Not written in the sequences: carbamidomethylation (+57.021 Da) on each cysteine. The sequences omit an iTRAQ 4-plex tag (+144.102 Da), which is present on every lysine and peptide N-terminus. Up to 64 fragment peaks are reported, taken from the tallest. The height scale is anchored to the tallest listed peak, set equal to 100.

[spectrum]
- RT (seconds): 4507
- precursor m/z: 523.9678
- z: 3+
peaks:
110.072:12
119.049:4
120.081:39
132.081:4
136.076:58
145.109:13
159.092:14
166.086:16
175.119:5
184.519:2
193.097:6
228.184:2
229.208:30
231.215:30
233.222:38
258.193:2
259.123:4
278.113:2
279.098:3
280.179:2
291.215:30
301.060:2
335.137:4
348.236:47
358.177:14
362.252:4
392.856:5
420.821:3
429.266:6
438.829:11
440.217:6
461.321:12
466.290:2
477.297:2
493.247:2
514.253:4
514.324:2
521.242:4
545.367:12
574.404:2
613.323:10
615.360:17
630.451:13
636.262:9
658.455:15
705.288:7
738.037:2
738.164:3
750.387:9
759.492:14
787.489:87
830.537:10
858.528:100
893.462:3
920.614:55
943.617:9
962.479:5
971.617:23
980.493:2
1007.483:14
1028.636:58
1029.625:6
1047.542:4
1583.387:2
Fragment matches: 166.09 is y(1) +F, 545.37 is b(2) +KQ, 658.46 is b(3) +L, 787.49 is b(4) +E, 858.53 is b(5) +A, 971.62 is b(6) +L, 1028.64 is b(7) +G, 630.45 is a(3), 830.54 is a(5), 943.62 is a(6), 278.11 is int YN, 335.14 is int GYN, 120.08 is immonium F, 136.08 is immonium Y, 145.11 is whole tag
Proposed peptides: {"KQLEALGYNVF": "98%"}
Chemical formula: C68[13C]6H116N16[15N]2O19
Mass error: +0.6 ppm
Matched intensity: 49%
Backbone bonds with an ion: 7 of 10
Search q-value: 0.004

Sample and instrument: This sample is of Neisseria gonorrhoeae origin. The study compares the whole-cell proteomes of three extended-spectrum cephalosporin-resistant Neisseria gonorrhoeae clinical isolates with the susceptible reference strain ATCC 49226 to explore resistance mechanisms. All four strains were labelled with iTRAQ 4plex, mixed, and fractionated by high-pH reversed-phase chromatography before low-pH nano-LC-MS/MS. Cleavage enzyme: trypsin. Acquisition instrument: Q Exactive.